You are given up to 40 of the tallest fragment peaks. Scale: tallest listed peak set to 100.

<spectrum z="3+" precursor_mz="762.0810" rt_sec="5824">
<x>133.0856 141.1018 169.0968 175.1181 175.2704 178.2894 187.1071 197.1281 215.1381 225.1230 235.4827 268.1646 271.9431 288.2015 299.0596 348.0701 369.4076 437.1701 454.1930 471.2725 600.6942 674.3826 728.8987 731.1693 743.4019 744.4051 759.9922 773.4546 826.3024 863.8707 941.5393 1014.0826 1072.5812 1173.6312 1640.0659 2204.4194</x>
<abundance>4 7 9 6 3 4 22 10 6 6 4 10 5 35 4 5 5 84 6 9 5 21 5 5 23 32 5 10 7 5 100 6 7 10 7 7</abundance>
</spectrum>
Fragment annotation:
  175.1181 y1
  288.2015 y2
  674.3826 y6
  773.4546 y7
  941.5393 y9
  471.2725 y9 2+
  1072.5812 y10
  1173.6312 y11
  225.1230 b2-H2O
  454.1930 b5-H2O
  215.1381 a2
  141.1018 int(PA-CO)
  169.0968 int(PA)
  268.1646 int(PAV)
Match: EIDGGLQTLALTMPAVVTADLR (0.90)
Modified residues: none
Molecular formula: C99H170N26O33S
Monoisotopic mass: 2283.2144 Da
Bonds covered: 7 of 21
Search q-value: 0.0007
Protein: Electron transfer flavoprotein subunit beta (THSYN_06240, A0A2K8U5C2)
Position in protein: 159-180
Neutral mass: 2283.221 Da
Order not shown by the fragments: E1-L11, P14-A15, V17-D20

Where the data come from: Origin (species): Candidatus Thiodictyon syntrophicum str. Cad16. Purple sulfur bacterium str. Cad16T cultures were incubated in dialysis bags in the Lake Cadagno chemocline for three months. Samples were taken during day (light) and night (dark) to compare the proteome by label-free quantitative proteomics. Sample conditions: strain: Cad16T; genome: GCA_002813775.1; material: cells from in situ dialysis bag culture; medium: autotrophic Pfennig's medium II; setting: Lake Cadagno chemocline, in situ. The digestion used trypsin. MS2 spectra: HCD, acquired on Q Exactive.